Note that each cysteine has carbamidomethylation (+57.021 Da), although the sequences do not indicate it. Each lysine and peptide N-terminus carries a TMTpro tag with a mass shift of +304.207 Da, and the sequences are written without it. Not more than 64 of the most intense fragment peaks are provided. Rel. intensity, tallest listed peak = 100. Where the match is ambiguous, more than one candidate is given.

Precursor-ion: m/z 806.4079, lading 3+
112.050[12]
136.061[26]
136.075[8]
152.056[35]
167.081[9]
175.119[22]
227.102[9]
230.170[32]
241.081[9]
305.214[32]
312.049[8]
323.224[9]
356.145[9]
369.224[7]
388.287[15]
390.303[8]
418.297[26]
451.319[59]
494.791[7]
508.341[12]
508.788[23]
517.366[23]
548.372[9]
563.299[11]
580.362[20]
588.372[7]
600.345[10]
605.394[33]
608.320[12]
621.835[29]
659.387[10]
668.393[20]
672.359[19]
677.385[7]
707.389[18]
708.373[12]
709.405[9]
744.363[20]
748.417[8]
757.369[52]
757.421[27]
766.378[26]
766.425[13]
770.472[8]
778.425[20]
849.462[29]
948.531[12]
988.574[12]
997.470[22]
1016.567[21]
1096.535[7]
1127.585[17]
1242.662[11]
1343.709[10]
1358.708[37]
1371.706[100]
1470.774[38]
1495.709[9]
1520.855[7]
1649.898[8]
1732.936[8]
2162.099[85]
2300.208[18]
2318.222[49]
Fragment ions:
* 1371.71 = b9
* 451.32 = y1
* 1470.77 = b10
* 305.21 = tag ion
* 849.46 = y5-H3PO4
* 621.84 = b8²⁺
* 508.79 = b6²⁺
* 1016.57 = b6
* 580.36 = y2
* 778.43 = y4-H3PO4
* 948.53 = y6-H3PO4
* 988.57 = a6
* 1242.66 = b8
* 1343.71 = a9
* 709.41 = y3
* 356.15 = EPE internal
Plausible peptides: {"RPEVTEPEEVAS[Phospho]EEK": "firm"}
Formula: C88[13C]14H168N21[15N]4O39P
Calculated mass: 2416.2020 Da
Error: -0.1 ppm
Bonds covered: 7 of 14
Protein's organism: Mus musculus
Neutral mass: 2416.202 Da
Order not shown by the fragments: R1-E6, P7-E8, A11-S12

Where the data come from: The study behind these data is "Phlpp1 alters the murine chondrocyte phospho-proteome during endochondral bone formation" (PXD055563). Organism(s): Mus musculus. Sample details: material: chondrocytes; extract: phosphopeptide enriched (Fe-NTA); fraction: 07. Cleavage enzyme: trypsin. MS/MS acquired on Orbitrap Fusion Lumos.